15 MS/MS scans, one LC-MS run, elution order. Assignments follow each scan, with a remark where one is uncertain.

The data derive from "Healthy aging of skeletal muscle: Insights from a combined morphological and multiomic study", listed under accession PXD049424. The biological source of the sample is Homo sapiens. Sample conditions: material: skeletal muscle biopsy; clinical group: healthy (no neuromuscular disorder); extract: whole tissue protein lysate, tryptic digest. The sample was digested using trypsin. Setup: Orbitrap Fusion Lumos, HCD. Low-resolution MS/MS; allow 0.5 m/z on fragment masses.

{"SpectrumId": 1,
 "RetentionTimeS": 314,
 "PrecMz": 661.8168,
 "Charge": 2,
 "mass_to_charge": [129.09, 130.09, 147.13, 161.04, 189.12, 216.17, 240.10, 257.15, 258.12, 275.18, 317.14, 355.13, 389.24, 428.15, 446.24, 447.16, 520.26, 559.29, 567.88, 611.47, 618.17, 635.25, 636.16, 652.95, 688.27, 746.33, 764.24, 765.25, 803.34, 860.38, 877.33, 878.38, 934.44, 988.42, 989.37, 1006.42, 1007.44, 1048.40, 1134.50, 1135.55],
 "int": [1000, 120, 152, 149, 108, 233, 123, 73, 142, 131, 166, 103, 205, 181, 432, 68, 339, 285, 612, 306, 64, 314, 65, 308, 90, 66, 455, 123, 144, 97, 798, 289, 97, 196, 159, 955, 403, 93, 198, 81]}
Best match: TSKELEDMNQK (99%)
Modified residues: none
Precursor error: +0.5 ppm
Bonds covered: 10 of 10
Order not fixed by the main ion series: none
Peaks accounted for: 147.13 is y1, 275.18 is y2, 389.24 is y3, 520.26 is y4, 635.25 is y5, 764.24 is y6, 877.33 is y7, 1006.42 is y8, 1134.50 is y9, 567.88 is y9^2+, 611.47 is y10^2+, 189.12 is b2, 317.14 is b3, 446.24 is b4, 559.29 is b5, 688.27 is b6, 803.34 is b7, 934.44 is b8, 1048.40 is b9, 129.09 is y1-H2O, 257.15 is y2-H2O, 258.12 is y2-NH3, 618.17 is y5-NH3, 746.33 is y6-H2O, 860.38 is y7-NH3, 988.42 is y8-H2O, 428.15 is b4-H2O, 161.04 is a2, 652.95 is precursor-H2O^2+, 447.16 is b4 13C, 636.16 is y5 13C, 765.25 is y6 13C, 878.38 is y7 13C, 1007.44 is y8 13C, 1135.55 is y9 13C

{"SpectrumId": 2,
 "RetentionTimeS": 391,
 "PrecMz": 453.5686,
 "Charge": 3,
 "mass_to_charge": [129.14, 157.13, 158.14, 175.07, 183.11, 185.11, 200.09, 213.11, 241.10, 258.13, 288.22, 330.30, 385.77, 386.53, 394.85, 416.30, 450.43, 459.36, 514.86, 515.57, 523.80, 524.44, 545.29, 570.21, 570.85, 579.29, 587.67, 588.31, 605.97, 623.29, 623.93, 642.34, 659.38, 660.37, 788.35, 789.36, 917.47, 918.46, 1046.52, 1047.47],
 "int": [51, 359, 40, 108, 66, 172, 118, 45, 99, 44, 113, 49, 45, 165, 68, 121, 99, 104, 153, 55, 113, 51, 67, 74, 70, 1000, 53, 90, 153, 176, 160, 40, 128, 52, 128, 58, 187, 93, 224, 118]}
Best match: LAQEEENEKLR (99%)
Modified residues: none
Precursor error: +0.2 ppm
Bonds covered: 10 of 10
Order not fixed by the main ion series: none
Peaks accounted for: 175.07 is y1, 288.22 is y2, 416.30 is y3, 545.29 is y4, 659.38 is y5, 330.30 is y5^2+, 788.35 is y6, 394.85 is y6^2+, 917.47 is y7, 459.36 is y7^2+, 1046.52 is y8, 523.80 is y8^2+, 587.67 is y9^2+, 623.29 is y10^2+, 185.11 is b2, 642.34 is y5-NH3, 385.77 is y6-H2O^2+, 450.43 is y7-H2O^2+, 514.86 is y8-H2O^2+, 157.13 is a2 or y1-H2O, 660.37 is y5 13C, 789.36 is y6 13C, 918.46 is y7 13C, 1047.47 is y8 13C

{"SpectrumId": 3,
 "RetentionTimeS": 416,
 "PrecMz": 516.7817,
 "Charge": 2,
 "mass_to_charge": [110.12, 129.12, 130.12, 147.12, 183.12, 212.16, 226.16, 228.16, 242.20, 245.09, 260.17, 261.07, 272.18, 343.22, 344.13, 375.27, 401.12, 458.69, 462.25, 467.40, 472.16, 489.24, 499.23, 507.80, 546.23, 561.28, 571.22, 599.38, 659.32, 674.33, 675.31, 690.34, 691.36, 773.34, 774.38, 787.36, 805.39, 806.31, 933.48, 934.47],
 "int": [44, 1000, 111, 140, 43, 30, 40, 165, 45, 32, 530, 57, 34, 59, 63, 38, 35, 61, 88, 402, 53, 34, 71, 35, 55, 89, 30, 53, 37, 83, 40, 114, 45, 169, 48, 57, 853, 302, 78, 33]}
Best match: VKDEVSDLK (99%)
Modified residues: none
Precursor error: -1.0 ppm
Bonds covered: 8 of 8
Order not fixed by the main ion series: none
Peaks accounted for: 147.12 is y1, 260.17 is y2, 375.27 is y3, 462.25 is y4, 561.28 is y5, 690.34 is y6, 805.39 is y7, 933.48 is y8, 467.40 is y8^2+, 228.16 is b2, 343.22 is b3, 472.16 is b4, 571.22 is b5, 773.34 is b7, 129.12 is y1-H2O, 242.20 is y2-H2O, 272.18 is y5-H2O^2+, 787.36 is y7-H2O, 507.80 is precursor-H2O^2+, 691.36 is y6 13C, 774.38 is b7 13C, 806.31 is y7 13C, 934.47 is y8 13C

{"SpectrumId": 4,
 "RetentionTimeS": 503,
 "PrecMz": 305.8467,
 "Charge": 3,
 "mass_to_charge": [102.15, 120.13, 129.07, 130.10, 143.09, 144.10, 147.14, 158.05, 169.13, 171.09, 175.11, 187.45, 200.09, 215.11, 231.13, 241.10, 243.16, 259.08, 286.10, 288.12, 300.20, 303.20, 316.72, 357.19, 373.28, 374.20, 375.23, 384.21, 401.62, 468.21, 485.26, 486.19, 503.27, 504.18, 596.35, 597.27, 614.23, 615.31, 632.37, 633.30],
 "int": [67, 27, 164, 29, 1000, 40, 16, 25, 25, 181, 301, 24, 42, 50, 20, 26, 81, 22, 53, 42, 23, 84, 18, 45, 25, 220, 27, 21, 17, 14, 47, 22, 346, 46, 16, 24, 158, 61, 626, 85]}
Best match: LGLEEAKR (99%)
Modified residues: none
Precursor error: -0.3 ppm
Bonds covered: 6 of 7
Order not fixed by the main ion series: L1-G2
Peaks accounted for: 175.11 is y1, 303.20 is y2, 374.20 is y3, 503.27 is y4, 632.37 is y5, 373.28 is y6^2+, 171.09 is b2, 158.05 is y1-NH3, 357.19 is y3-NH3, 485.26 is y4-H2O, 614.23 is y5-H2O, 143.09 is a2, 243.16 is y4-H2O^2+ or y6-H2O^3+, 375.23 is y3 13C, 504.18 is y4 13C, 633.30 is y5 13C

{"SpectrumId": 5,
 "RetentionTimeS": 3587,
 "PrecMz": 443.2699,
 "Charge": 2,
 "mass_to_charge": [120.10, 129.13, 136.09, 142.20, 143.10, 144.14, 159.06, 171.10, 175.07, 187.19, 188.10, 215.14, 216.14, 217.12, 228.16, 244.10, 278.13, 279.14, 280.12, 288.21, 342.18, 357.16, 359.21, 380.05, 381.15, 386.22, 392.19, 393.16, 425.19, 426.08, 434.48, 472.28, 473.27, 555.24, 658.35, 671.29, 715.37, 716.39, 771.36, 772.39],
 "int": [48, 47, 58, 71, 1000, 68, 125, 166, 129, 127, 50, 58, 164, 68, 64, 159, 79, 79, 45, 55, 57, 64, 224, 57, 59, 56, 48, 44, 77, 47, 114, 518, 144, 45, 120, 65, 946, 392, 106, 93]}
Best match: GIGWLALR (99%)
Modified residues: none
Precursor error: +2.3 ppm
Bonds covered: 6 of 7
Order not fixed by the main ion series: G1-I2
Peaks accounted for: 175.07 is y1, 288.21 is y2, 359.21 is y3, 472.28 is y4, 658.35 is y5, 715.37 is y6, 171.10 is b2, 228.16 is b3, 342.18 is y3-NH3, 143.10 is a2, 386.22 is a4, 434.48 is precursor-H2O^2+, 159.06 is imm W, 473.27 is y4 13C, 716.39 is y6 13C

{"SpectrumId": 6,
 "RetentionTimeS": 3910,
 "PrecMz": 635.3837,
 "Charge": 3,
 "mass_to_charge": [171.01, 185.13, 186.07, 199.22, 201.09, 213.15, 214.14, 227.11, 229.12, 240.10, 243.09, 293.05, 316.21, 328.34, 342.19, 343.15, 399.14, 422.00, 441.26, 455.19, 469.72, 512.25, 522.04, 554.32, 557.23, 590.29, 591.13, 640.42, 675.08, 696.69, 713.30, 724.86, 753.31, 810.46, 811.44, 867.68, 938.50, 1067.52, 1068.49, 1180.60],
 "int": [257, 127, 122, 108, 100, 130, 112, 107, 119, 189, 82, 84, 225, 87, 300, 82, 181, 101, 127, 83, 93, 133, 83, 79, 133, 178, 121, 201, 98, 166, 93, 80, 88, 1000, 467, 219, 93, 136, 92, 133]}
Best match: AVIDILVIEKPGPPSSIR (90%)
Modified residues: none
Precursor error: +7.9 ppm
Bonds covered: 9 of 17
Order not fixed by the main ion series: A1-V2, I3-D4, G12-R18
Peaks accounted for: 713.30 is y7, 810.46 is y8, 938.50 is y9, 469.72 is y9^2+, 1067.52 is y10, 1180.60 is y11, 640.42 is y12^2+, 753.31 is y14^2+, 867.68 is y16^2+, 171.01 is b2, 399.14 is b4, 512.25 is b5, 811.44 is y8 13C, 1068.49 is y10 13C

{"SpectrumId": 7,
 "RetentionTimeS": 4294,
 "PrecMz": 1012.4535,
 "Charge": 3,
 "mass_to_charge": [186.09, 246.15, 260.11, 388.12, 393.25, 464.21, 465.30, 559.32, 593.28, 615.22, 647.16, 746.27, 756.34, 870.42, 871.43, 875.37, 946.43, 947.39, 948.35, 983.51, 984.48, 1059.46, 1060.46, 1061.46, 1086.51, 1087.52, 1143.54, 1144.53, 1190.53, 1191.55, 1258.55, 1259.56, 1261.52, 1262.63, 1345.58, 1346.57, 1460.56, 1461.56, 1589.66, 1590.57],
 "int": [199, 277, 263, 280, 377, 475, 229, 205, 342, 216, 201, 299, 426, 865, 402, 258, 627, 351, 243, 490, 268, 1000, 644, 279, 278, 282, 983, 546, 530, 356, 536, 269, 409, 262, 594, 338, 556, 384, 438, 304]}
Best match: GAFLKRAAGGGDAGDDDDAGGC[Carbamidomethyl]GDAGAGGAVNGR (60%) or other (40%)
Peaks accounted for: 615.22 is b14^2+, 1345.58 is b31^2+

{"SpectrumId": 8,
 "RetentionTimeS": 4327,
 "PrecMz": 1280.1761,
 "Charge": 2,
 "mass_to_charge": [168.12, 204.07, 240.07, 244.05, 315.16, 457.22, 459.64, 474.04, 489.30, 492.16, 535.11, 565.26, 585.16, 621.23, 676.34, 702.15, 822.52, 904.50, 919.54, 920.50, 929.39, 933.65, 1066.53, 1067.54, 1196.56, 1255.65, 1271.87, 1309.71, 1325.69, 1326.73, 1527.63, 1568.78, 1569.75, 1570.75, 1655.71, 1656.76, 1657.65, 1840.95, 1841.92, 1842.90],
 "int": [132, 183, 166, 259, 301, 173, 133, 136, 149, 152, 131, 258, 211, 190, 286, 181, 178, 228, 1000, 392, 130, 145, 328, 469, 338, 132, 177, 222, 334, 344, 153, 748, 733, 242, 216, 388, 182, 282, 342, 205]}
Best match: VSALNSFGQSPYLEFPGTVHLAPK (90%)
Modified residues: none
Precursor error: +8.1 ppm
Bonds covered: 9 of 23
Order not fixed by the main ion series: V1-F7, G8-Q9, P11-E14, G17-V19, H20-L21, P23-K24
Peaks accounted for: 244.05 is y2, 315.16 is y3, 565.26 is y5, 822.52 is y8, 919.54 is y9, 1066.53 is y10, 1568.78 is y14, 1655.71 is y15, 1840.95 is y17, 904.50 is b9, 240.07 is b3-H2O, 702.15 is b7-NH3, 457.22 is a5, 1271.87 is precursor-NH3^2+, 920.50 is y9 13C, 1569.75 is y14 13C, 1841.92 is y17 13C

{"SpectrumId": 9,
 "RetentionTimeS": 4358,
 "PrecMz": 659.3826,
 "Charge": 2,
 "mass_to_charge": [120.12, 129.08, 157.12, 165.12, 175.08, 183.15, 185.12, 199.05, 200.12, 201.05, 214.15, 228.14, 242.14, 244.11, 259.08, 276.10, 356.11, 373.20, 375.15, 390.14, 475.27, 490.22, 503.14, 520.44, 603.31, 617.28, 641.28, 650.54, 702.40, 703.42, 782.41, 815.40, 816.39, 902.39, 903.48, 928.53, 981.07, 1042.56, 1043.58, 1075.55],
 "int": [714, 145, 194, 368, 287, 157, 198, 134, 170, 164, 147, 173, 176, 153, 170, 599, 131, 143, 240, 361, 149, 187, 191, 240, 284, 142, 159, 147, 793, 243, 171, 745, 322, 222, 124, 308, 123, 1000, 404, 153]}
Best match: FQNLIVLDLSR (99%)
Modified residues: none
Precursor error: +4.1 ppm
Bonds covered: 8 of 10
Order not fixed by the main ion series: F1-Q2, L9-S10
Peaks accounted for: 175.08 is y1, 375.15 is y3, 490.22 is y4, 603.31 is y5, 702.40 is y6, 815.40 is y7, 928.53 is y8, 1042.56 is y9, 276.10 is b2, 390.14 is b3, 503.14 is b4, 157.12 is y1-H2O, 244.11 is y2-H2O, 259.08 is b2-NH3, 373.20 is b3-NH3, 475.27 is a4, 650.54 is precursor-H2O^2+, 703.42 is y6 13C, 816.39 is y7 13C, 1043.58 is y9 13C

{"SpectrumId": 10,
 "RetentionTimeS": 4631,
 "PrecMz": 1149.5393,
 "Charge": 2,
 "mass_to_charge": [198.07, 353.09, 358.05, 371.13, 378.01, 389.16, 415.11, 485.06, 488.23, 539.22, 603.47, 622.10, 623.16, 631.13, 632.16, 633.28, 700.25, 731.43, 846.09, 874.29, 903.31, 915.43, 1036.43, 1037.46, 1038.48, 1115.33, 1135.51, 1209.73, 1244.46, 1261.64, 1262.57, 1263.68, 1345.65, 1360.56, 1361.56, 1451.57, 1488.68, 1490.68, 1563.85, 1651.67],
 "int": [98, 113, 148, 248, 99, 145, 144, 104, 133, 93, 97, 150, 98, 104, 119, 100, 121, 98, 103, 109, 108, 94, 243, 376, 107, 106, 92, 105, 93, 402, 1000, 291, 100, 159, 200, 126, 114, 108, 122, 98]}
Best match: ESATFLC[Carbamidomethyl]EVPQPSTEAAWFK (90%)
Modified residues: carbamidomethylation on C7
Precursor error: -1.5 ppm
Bonds covered: 4 of 19
Order not fixed by the main ion series: E1-T4, F5-E8, P10-Q11, P12-K20
Peaks accounted for: 1036.43 is y9, 1261.64 is y11, 1360.56 is y12, 389.16 is b4, 1037.46 is b9, 1262.57 is b11, 371.13 is b4-H2O, 1244.46 is b11-H2O, 1038.48 is b9 13C, 1263.68 is b11 13C

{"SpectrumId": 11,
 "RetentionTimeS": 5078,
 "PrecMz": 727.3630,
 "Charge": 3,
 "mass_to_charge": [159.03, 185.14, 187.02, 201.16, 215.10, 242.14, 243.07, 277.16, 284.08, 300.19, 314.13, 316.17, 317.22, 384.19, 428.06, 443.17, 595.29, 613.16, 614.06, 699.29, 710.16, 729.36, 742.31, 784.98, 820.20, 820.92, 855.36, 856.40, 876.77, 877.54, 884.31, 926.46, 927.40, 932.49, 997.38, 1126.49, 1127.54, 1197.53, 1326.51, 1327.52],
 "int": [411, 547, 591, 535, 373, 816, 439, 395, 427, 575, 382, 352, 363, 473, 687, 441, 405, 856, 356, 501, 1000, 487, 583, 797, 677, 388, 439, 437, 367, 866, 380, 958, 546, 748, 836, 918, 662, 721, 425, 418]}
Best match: ADIQLALEEAEAALEHEEAK (99%)
Modified residues: none
Precursor error: +1.2 ppm
Bonds covered: 12 of 19
Order not fixed by the main ion series: A1-D2, L7-E8, E11-A12, H16-K20
Peaks accounted for: 613.16 is y5, 742.31 is y6, 855.36 is y7, 926.46 is y8, 1126.49 is y10, 1197.53 is y11, 1326.51 is y12, 443.17 is y12^3+, 784.98 is y14^2+, 820.20 is y15^2+, 876.77 is y16^2+, 187.02 is b2, 300.19 is b3, 159.03 is a2, 997.38 is y9 or y18^2+, 614.06 is y5 13C, 927.40 is y8 13C, 1127.54 is y10 13C, 1327.52 is y12 13C

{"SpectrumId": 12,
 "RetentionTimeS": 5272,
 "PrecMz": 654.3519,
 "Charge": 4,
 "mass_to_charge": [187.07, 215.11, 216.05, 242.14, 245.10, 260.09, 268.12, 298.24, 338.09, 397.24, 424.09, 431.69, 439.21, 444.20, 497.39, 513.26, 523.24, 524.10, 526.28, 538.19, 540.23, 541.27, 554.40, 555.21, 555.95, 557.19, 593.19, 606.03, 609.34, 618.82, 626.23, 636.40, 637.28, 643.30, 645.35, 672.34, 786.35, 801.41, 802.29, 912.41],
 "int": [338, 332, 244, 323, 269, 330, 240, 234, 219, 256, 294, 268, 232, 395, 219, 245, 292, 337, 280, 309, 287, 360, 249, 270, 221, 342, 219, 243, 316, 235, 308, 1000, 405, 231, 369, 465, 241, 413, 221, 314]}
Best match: AGIATHFVDSEKLAMLEEDLLALK (90%)
Modified residues: none
Precursor error: +2.3 ppm
Bonds covered: 7 of 23
Order not fixed by the main ion series: A1-D9, S10-M15, L16-E17, L21-A22, L23-K24
Peaks accounted for: 260.09 is y2, 444.20 is y4, 557.19 is y5, 672.34 is y6, 801.41 is y7, 912.41 is b9, 786.35 is b15^2+, 540.23 is y5-NH3, 523.24 is a6, 242.14 is b3 or y2-H2O, 802.29 is y7 13C

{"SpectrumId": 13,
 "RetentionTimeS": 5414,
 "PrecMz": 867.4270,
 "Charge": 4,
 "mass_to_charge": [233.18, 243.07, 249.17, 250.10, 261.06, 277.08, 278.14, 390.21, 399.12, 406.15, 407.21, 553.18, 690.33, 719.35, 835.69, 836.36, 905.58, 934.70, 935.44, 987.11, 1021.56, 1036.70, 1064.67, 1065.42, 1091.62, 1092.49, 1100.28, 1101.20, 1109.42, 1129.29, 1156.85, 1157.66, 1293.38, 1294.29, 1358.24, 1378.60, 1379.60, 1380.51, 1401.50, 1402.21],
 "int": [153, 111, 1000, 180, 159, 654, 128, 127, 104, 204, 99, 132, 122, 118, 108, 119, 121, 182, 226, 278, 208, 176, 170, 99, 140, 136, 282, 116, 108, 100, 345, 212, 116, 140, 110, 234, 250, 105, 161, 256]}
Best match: YLEFISEC[Carbamidomethyl]IIQVLQSKHPGDFGADAQGAMNK (90%)
Modified residues: carbamidomethylation on C8
Precursor error: +2.6 ppm
Bonds covered: 10 of 30
Order not fixed by the main ion series: Y1-L2, I5-E7, C8-I9, Q11-D20, G22-D24, A25-M29, N30-K31
Peaks accounted for: 261.06 is y2, 719.35 is y7, 1109.42 is y11, 1100.28 is y21^2+, 1156.85 is y22^2+, 1293.38 is y24^2+, 277.08 is b2, 406.15 is b3, 553.18 is b4, 835.69 is b21^3+, 243.07 is y2-H2O, 1379.60 is b11-NH3, 249.17 is a2, 934.70 is y26^3+ or b25-H2O^3+, 1378.60 is y14 or b11-H2O, 1380.51 is b11-NH3 13C

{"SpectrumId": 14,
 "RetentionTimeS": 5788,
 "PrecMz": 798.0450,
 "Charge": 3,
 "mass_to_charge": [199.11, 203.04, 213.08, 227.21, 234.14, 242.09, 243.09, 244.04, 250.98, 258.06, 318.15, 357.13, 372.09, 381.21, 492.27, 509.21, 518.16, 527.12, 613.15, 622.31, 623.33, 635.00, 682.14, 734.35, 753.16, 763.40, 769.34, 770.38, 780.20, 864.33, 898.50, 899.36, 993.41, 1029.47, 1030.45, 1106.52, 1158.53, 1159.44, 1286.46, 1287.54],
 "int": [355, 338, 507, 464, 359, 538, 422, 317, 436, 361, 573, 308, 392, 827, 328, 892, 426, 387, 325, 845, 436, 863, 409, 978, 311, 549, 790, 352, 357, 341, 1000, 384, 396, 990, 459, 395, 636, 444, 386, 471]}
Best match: FMENLQTEIQEMEFLQFSK (99%)
Modified residues: none
Precursor error: +0.2 ppm
Bonds covered: 12 of 18
Order not fixed by the main ion series: F1-Q6, S18-K19
Peaks accounted for: 234.14 is y2, 381.21 is y3, 509.21 is y4, 622.31 is y5, 769.34 is y6, 898.50 is y7, 1029.47 is y8, 1158.53 is y9, 1286.46 is y10, 763.40 is b6, 864.33 is b7, 993.41 is b8, 1106.52 is b9, 682.14 is b11^2+, 623.33 is y5 13C, 770.38 is y6 13C, 899.36 is y7 13C, 1030.45 is y8 13C, 1159.44 is y9 13C

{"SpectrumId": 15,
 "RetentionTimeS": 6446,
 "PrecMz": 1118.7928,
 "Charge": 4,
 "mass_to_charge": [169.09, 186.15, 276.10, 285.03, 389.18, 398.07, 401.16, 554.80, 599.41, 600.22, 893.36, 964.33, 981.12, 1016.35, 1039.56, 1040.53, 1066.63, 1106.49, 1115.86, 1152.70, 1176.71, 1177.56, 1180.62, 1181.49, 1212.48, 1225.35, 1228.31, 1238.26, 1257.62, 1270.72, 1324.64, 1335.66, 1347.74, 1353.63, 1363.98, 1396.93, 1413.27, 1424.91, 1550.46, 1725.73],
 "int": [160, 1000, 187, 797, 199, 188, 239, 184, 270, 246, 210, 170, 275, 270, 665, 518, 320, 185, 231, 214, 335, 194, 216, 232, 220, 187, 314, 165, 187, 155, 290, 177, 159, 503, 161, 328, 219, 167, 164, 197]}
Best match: GQVMSSLAELEDDFKEGYLETVAAYYEEQHPELTPLLEK (90%)
Modified residues: none
Precursor error: +2.6 ppm
Bonds covered: 11 of 38
Order not fixed by the main ion series: G1-Q2, M4-L10, E11-L19, T21-Y25, Y26-Q29, P31-T34, P35-L36, E38-K39
Peaks accounted for: 276.10 is y2, 389.18 is y3, 599.41 is y5, 1039.56 is y9, 1176.71 is y10, 1725.73 is y14, 1115.86 is y19^2+, 1180.62 is y20^2+, 1396.93 is y36^3+, 186.15 is b2, 285.03 is b3, 1016.35 is b10, 1228.31 is y21-H2O^2+, 169.09 is b2-NH3, 398.07 is b4-H2O, 1212.48 is b22-H2O^2+, 1040.53 is y9 13C, 1177.56 is y10 13C